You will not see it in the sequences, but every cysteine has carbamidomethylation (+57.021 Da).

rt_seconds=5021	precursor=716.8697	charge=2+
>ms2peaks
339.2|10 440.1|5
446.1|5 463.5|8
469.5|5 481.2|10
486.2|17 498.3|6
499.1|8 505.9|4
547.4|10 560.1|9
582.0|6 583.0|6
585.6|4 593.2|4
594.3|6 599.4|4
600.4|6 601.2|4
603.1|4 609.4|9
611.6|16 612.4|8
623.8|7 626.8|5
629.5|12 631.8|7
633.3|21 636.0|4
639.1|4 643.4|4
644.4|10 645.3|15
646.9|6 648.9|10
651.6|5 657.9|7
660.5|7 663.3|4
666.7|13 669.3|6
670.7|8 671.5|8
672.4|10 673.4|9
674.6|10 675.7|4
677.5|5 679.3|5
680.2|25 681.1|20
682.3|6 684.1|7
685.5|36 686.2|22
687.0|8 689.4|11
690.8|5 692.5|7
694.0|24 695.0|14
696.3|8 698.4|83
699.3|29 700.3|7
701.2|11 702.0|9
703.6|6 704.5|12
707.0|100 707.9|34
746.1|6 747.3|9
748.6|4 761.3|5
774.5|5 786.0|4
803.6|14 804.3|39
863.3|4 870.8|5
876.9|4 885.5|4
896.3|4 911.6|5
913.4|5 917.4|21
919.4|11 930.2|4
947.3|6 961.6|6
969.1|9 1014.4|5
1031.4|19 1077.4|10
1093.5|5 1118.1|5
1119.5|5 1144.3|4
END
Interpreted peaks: {"y3": 339.2, "y4": 486.2, "b6-17": 499.1, "y5": 633.3, "b8-17": 669.3, "b8": 686.2, "y6": 747.3, "y7": 804.3, "y8": 917.4, "a10": 919.4, "y9": 1031.4, "b11-17": 1077.4}
Likeliest peptide: GSSGLNLGNFFASR[+6.0201] (0.99)
Modifications: a heavy SILAC label on R14 | Molecular formula: C56[13C]6H95N19O20 | Precursor mass error: +3.2 ppm | Matched intensity: 18% | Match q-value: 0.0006 | Protein match: Peptidyl-glycine alpha-amidating monooxygenase (Pam, P97467) | Location: 923-936 | Taxon: Mus musculus | Measured neutral mass: 1431.725 Da | Residues the ladder does not order: G1-L5, A12-R14

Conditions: Source species: Mus musculus. Experimental condition: strain: TtT/GF; material: cultured cells; silac mix: vehicle (light) and SB431542 TGFβ receptor I inhibitor (heavy); fraction: fraction 24. Proteins were cut into peptides with trypsin. Source instrument: LTQ Orbitrap. Expect fragment mass errors of up to 0.5 m/z.